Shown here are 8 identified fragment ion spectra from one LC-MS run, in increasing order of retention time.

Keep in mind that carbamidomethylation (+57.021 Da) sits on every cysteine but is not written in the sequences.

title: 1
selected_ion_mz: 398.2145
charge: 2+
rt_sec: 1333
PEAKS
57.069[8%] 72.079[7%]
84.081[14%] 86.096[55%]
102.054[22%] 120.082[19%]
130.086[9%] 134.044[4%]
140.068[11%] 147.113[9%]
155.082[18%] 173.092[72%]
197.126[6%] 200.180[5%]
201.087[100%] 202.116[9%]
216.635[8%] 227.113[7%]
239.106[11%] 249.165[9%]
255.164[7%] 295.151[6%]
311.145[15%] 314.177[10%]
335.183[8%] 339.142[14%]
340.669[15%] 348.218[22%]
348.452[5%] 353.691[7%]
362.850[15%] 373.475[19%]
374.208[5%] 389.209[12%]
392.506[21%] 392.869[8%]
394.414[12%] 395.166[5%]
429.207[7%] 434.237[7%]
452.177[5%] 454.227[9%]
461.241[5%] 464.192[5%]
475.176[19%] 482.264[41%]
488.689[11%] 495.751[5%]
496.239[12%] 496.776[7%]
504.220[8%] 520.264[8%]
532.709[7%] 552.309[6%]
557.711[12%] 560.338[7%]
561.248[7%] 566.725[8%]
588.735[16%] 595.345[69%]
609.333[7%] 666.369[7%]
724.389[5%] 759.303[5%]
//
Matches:
1. AEIFTSK (prob. 0.95)
Bonds covered: 5 of 6; Order not shown by the fragments: T5-S6
Marked peaks: 201.09: b2 | 173.09: a2 | 595.35: y5 | 86.10: immonium L/I | 482.26: y4 | 102.05: immonium E | 120.08: immonium F | 84.08: immonium K-17 | 389.21: prec-18^2 | 130.09: y1-17 | 147.11: y1 | 353.69: y6-18^2 | 461.24: b4 | 724.39: y6

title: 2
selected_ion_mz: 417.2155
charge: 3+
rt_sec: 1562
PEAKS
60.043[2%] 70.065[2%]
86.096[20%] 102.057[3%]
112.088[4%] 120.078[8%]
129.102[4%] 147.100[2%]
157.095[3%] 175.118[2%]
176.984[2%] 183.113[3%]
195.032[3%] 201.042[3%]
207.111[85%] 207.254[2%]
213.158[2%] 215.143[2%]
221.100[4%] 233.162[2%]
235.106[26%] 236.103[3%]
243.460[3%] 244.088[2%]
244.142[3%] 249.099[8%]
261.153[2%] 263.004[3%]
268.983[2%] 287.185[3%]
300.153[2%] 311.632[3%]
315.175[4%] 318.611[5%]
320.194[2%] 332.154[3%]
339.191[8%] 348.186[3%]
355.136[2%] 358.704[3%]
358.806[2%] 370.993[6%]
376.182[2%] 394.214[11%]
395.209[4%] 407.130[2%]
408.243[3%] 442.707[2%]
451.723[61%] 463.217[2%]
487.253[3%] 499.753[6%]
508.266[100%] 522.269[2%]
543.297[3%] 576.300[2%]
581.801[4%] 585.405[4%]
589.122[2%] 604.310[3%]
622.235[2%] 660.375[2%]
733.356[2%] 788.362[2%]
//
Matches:
1. SFIDASRPGGSR (prob. 0.99)
Bonds covered: 6 of 11; Order not shown by the fragments: A5-S6, R7-S11
Marked peaks: 508.27: y10^2 | 207.11: a2 | 451.72: y9^2 | 235.11: b2 | 86.10: immonium L/I | 394.21: y8^2 | 120.08: immonium F | 499.75: y10-17^2 | 581.80: y11^2 | 315.18: y6^2 | 112.09: immonium R-17 | 244.14: y2-18 | 348.19: b3 | 300.15: internal-IDA | 60.04: immonium S | 175.12: y1 | 463.22: b4 | 320.19: a3 | 70.07: immonium P | 376.18: internal-FID

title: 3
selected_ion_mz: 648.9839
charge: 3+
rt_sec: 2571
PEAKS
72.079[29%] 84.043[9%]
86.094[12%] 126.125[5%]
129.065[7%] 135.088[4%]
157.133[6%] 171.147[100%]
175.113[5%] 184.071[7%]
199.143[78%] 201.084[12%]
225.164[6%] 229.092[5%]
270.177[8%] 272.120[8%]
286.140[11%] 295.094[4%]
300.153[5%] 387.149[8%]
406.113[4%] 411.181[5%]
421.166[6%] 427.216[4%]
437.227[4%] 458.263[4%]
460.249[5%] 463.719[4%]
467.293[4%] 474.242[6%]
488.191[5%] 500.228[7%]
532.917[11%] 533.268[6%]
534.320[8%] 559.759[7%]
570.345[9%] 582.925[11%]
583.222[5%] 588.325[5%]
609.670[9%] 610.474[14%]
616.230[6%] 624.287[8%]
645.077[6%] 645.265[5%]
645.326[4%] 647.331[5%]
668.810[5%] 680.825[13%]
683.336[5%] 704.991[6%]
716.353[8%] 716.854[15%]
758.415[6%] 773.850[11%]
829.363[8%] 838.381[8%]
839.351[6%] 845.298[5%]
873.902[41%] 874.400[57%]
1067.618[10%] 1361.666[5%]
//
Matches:
1. VVAEDAIEVDDQHSYVR (prob. 0.90)
Bonds covered: 7 of 16; Order not shown by the fragments: V9-R17
Marked peaks: 171.15: a2 | 199.14: b2 | 874.40: y15^2 M+1 | 873.90: y15^2 | 72.08: immonium V | 680.83: y11^2 | 201.08: internal-AE | 86.09: immonium L/I | 773.85: y13^2 | 84.04: immonium E-18 | 716.35: y12^2 | 270.18: b3 | 387.15: internal-AEDA | 838.38: y14^2 | 829.36: y14-18^2 | 624.29: y10^2 | 559.76: y9^2 | 300.15: internal-VAE

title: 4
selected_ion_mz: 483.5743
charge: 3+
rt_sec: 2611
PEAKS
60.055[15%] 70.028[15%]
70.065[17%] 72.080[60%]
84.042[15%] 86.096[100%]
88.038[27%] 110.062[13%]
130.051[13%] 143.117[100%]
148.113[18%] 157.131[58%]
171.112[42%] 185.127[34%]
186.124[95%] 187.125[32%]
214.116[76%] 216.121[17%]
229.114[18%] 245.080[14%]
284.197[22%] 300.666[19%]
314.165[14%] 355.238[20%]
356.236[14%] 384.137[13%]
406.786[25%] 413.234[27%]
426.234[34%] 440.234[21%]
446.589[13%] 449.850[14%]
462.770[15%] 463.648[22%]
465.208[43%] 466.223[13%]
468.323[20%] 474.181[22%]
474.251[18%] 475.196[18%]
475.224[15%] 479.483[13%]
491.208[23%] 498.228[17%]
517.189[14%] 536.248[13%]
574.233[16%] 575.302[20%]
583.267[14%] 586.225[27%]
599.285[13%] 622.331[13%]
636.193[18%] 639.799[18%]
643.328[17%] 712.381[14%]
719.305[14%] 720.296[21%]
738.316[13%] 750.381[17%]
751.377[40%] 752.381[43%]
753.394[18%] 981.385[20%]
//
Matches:
1. GILAIDESNATCGK (prob. 0.99)
Bonds covered: 7 of 13; Order not shown by the fragments: G1-I2, D6-E7, S8-N9, T11-K14
Marked peaks: 86.10: immonium L/I | 143.12: a2 | 186.12: y2-18 | 465.21: y4 | 171.11: b2 | 187.13: y2-18 M+1 | 88.04: immonium D | 491.21: y9^2 | 284.20: b3 | 720.30: y7-17 | 981.39: y9 | 355.24: b4 | 468.32: b5 | 639.80: y12^2 | 719.31: y7-18 | 583.27: y11^2 | 712.38: b7 | 536.25: y5

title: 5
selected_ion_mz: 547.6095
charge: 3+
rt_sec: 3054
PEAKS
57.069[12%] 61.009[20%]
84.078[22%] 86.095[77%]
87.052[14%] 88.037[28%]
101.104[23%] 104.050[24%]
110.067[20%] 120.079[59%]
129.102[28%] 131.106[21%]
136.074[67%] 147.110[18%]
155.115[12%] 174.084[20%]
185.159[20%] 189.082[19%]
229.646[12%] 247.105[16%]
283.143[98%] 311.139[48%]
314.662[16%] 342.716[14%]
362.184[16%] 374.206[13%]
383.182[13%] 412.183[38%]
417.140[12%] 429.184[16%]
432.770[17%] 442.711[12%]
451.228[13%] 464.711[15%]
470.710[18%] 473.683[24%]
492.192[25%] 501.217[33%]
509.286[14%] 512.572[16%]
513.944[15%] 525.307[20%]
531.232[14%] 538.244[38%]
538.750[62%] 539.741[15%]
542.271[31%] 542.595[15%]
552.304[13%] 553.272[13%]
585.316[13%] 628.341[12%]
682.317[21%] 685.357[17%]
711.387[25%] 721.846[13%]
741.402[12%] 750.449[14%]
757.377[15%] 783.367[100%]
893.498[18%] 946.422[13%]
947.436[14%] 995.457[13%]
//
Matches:
1. KAEDLAGNMWQHLK (prob. 0.90)
Bonds covered: 5 of 13; Order not shown by the fragments: K1-A6, N8-M9, Q11-L13
Marked peaks: 86.10: immonium L/I | 88.04: immonium D | 129.10: y1-18 | 711.39: y5 | 104.05: immonium M | 682.32: b12-18^2 | 525.31: y4 | 147.11: y1 | 685.36: b7 | 314.66: b6^2 | 628.34: b6
Likely also present: FYTEAFGMK (2+), giving 412.18: b3 | 553.27: y5 | 783.37: y7 | 946.42: y8

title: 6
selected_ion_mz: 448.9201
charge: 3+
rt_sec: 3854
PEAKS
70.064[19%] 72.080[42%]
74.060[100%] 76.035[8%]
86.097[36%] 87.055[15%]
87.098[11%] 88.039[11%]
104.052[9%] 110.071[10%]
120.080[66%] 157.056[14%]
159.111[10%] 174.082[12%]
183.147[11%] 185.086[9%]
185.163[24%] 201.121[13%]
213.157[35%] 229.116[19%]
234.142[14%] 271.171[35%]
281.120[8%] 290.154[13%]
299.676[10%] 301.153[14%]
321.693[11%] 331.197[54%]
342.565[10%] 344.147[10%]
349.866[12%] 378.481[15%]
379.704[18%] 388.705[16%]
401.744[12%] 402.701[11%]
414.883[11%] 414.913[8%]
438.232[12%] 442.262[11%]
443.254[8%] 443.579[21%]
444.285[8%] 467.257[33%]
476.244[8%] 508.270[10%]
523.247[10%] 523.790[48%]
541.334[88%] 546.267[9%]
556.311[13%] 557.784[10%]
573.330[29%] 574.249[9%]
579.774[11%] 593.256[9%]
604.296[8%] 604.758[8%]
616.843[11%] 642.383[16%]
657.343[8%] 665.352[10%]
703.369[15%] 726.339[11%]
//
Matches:
1. LVVEDFTPLPSK (prob. 0.99)
Bonds covered: 7 of 11; Order not shown by the fragments: L1-V2, V3-F6
Marked peaks: 74.06: y1^2 | 541.33: y5 | 120.08: immonium F | 331.20: y3 | 72.08: immonium V | 86.10: immonium L/I | 271.17: y5^2 | 213.16: b2 | 185.16: a2 | 229.12: internal-VE | 70.06: immonium P | 642.38: y6 | 703.37: b6 | 234.14: y2 | 201.12: internal-VE-28 | 321.69: y6^2 | 88.04: immonium D | 344.15: internal-VED | 557.78: y10-18^2 | 444.29: y4

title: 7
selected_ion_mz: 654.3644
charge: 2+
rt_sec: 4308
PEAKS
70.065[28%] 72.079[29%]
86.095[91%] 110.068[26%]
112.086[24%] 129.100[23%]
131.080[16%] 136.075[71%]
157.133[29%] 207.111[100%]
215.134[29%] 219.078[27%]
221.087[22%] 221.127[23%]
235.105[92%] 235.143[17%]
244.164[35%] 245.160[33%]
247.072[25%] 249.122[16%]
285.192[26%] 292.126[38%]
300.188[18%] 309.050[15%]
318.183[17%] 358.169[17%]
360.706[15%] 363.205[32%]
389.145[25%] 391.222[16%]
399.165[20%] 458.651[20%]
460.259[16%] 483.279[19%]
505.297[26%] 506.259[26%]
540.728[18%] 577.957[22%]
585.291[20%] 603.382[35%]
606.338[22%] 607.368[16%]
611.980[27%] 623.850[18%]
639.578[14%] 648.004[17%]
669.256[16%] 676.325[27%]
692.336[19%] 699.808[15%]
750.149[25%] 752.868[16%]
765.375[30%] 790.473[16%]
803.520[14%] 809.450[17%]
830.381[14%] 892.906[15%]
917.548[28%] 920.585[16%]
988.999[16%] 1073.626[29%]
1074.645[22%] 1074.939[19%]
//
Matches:
1. AYGVNSIVLFPK (prob. 0.85)
Bonds covered: 5 of 11; Order not shown by the fragments: A1-Y2, N5-I7, V8-F10, P11-K12
Marked peaks: 207.11: a2 | 235.11: b2 | 86.10: immonium L/I | 136.08: immonium Y | 292.13: b3 | 603.38: y5 | 244.16: y2 | 72.08: immonium V | 1073.63: y10 | 917.55: y8 | 70.07: immonium P | 129.10: y1-18 | 300.19: internal-SIV | 358.17: internal-GVNS

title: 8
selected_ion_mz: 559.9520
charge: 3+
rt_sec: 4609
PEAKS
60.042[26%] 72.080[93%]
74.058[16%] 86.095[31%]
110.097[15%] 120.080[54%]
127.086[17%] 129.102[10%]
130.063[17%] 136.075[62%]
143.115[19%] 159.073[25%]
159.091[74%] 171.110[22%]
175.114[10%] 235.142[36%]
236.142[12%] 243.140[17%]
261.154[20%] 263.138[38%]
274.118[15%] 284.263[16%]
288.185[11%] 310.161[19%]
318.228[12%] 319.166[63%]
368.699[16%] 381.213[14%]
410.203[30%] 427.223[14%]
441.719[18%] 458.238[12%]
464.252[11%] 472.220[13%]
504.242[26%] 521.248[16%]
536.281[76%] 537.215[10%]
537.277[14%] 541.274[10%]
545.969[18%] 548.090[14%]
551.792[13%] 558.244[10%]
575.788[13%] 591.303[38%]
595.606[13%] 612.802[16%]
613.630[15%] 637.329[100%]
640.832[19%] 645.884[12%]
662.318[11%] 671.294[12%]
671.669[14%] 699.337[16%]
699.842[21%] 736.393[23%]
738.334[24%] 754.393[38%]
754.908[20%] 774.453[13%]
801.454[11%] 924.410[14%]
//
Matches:
1. YVFTSASWVTGAFNK (prob. 0.90)
Bonds covered: 6 of 14; Order not shown by the fragments: Y1-V2, T4-W8, G11-F13, N14-K15
Marked peaks: 637.33: y6 | 72.08: immonium V | 536.28: y5 | 159.09: immonium W | 319.17: y6^2 | 136.08: immonium Y | 120.08: immonium F | 263.14: b2 | 235.14: a2 | 410.20: b3 | 738.33: b7-18 | 736.39: y7 | 699.84: y13-17^2 | 261.15: y2 | 310.16: y6-18^2 | 699.34: y13-18^2 | 368.70: y7^2 | 274.12: internal-SW | 924.41: b8-18 | 575.79: y11-17^2 | 129.10: y1-18

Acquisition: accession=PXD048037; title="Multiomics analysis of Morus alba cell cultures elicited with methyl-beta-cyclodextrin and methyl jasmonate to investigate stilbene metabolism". Biological source: Morus alba. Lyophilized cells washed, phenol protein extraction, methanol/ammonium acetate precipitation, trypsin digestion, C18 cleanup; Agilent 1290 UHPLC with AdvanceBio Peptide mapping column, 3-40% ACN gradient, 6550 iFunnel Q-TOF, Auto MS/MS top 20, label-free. Cleavage enzyme: trypsin. The mass spectrometer used was 6550 iFunnel Q-TOF LC/MS, with CID as the fragmentation method.